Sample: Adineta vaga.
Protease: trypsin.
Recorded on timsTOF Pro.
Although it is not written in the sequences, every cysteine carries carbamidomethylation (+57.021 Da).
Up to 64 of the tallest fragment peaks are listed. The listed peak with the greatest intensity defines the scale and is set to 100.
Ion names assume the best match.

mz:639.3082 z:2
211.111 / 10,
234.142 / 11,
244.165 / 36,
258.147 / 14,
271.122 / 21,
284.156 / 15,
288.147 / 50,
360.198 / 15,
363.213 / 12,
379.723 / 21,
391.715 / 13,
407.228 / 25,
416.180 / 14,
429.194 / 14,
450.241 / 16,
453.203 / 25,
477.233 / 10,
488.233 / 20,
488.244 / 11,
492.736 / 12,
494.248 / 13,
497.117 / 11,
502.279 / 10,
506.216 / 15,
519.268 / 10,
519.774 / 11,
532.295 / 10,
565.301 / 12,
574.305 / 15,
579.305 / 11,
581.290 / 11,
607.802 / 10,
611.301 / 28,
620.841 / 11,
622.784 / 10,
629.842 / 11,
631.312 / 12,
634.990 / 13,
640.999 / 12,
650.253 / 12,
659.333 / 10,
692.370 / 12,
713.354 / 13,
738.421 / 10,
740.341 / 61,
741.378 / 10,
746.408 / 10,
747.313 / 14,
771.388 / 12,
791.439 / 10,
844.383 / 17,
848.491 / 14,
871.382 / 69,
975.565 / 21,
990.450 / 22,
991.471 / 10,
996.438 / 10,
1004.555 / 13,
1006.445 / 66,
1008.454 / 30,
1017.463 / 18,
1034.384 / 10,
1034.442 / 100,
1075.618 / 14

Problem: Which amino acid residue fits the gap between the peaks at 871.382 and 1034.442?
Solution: Difference 163.060, in line with tyrosine (Y) (residue mass 163.063).

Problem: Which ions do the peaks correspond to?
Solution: 244.165 y2 | 407.228 y3 | 990.450 y8 | 288.147 b2 | 611.301 b5 | 740.341 b6 | 871.382 b7 | 1034.442 b8 | 271.122 b2-NH3 | 1006.445 a8 | 650.253 internal PEEMY

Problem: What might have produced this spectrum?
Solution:
1. MRPPEEMYPK	0.99

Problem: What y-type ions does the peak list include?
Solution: y2, y3 and y8.

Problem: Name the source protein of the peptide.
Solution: Uncharacterized protein (EDS130_LOCUS16606, A0A814FSX2, Adineta ricciae), residues 144 to 153 (not unique: other genes encoding it, 4).

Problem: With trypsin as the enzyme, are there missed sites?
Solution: No missed cleavages.

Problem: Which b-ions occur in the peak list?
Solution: b2, b5, b6, b7 and b8.